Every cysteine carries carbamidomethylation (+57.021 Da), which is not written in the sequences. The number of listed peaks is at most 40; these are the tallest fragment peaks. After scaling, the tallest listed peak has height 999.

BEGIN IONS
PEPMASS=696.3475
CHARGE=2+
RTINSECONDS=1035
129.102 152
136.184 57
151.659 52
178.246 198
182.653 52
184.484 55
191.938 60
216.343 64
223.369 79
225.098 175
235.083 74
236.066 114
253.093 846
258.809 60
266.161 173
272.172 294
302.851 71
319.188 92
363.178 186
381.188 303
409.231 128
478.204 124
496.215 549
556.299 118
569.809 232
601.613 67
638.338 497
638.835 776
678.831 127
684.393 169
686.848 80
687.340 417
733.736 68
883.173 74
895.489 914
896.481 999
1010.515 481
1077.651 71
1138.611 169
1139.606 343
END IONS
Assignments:
- 895.489: y7
- 253.093: b2
- 638.835: y10++ isotope
- 496.215: b4
- 638.338: y10++
- 1010.515: y8
- 687.340: precursor-NH3++
- 1139.606: y9 isotope
- 381.188: b3
- 272.172: y2
- 569.809: y9++
- 363.178: b3-H2O
- 225.098: a2
- 266.161: HK internal
- 684.393: y5
- 1138.611: y9
- 409.231: y3
- 478.204: b4-H2O
- 556.299: y4
- 686.848: precursor-H2O++
- 235.083: b2-H2O
Candidate: DHKDPNKFHPR picked at isotope +1 (good)
Monoisotopic mass: 1389.6902 Da
Share of listed intensity explained: 74%
Bond coverage: 8 of 10
Order taken from the database: P5-N6, P10-R11

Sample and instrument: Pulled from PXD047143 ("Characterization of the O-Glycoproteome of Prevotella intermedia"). Taxon: Prevotella intermedia ATCC 25611 = DSM 20706. Recorded for this sample: strain: ATCC 25611. The digest was prepared with trypsin. Instrument used: Orbitrap Fusion Lumos.